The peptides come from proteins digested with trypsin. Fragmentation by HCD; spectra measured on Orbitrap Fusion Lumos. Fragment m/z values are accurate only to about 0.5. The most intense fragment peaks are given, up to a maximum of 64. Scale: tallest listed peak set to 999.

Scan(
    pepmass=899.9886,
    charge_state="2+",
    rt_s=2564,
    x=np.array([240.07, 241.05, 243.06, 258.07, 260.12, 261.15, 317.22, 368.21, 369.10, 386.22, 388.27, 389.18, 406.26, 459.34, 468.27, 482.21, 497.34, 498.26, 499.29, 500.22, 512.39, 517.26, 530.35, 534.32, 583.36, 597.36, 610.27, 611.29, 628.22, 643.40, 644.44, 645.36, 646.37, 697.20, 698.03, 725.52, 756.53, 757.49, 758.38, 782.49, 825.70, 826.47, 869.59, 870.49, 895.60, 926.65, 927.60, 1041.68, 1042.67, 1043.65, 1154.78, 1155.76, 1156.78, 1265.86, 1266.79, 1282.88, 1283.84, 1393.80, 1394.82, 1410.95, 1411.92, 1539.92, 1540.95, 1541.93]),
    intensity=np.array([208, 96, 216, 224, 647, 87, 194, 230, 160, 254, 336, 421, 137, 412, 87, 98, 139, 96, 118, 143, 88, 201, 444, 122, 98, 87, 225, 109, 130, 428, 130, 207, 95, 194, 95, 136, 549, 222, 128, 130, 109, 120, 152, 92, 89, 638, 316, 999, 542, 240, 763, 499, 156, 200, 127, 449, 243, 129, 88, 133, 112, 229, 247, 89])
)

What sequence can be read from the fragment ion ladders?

The precursor sits at m/z 899.9886 with charge 2+, so the neutral mass is 1797.963 Da.

Reading from the C-terminal end, the y series starts at water plus a proton (19.018):
y? 317.22: +298.20 = a gap (residues unknown)
y? 388.27: +71.05 = A
y? 459.34: +71.07 = A
y? 530.35: +71.01 = A
y? 643.40: +113.05 = L/I
y? 756.53: +113.13 = L/I
y? 869.59: +113.06 = L/I
y? 926.65: +57.06 = G
y? 1041.68: +115.03 = D
y? 1154.78: +113.10 = L/I
y? 1282.88: +128.10 = K/Q
y? 1410.95: +128.07 = K/Q
y? 1539.92: +128.97 = E
Final y -> MH+: 259.05 = tentatively C + R, or K/Q + M, order unknown

Start at 1.007 (a proton) and follow the b series from the N-terminus:
b2 260.12: +259.11 = tentatively C + R, or K/Q + M, order unknown
b3 389.18: +129.06 = E
b4 517.26: +128.08 = K/Q
b5 645.36: +128.10 = K/Q
b6 758.38: +113.02 = L/I

These steps get as far as [259.11]E(K/Q)(K/Q)LDGLLLAAA[298.20], leaving the gaps open. I and L are not distinguished.

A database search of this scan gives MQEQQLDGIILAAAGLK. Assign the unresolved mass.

MQ accounts for the 259.11 gap (calc. 259.099).
GLK accounts for the 298.20 gap (calc. 298.200).
Peptide mass: 1797.966 Da (calculated).

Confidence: 99%
Fragment matches:
1041.68 → y11
1154.78 → y12
260.12 → b2
926.65 → y10
756.53 → y8
1042.67 → y11 M+1
1155.76 → y12 M+1
1282.88 → y13
530.35 → y6
643.40 → y7
389.18 → b3
459.34 → y5
388.27 → y4
927.60 → y10 M+1
1540.95 → y15 M+1
1283.84 → y13 M+1
1539.92 → y15
757.49 → y8 M+1
243.06 → b2-NH3
645.36 → b5
517.26 → b4
317.22 → y3
869.59 → y9
500.22 → b4-NH3
1410.95 → y14
628.22 → b5-NH3
644.44 → y7 M+1
1393.80 → b13-H2O or y14-NH3
758.38 → b6
499.29 → b4-H2O
1411.92 → y14 M+1
825.70 → y16-H2O++
646.37 → b5 M+1
870.49 → y9 M+1
512.39 → y6-H2O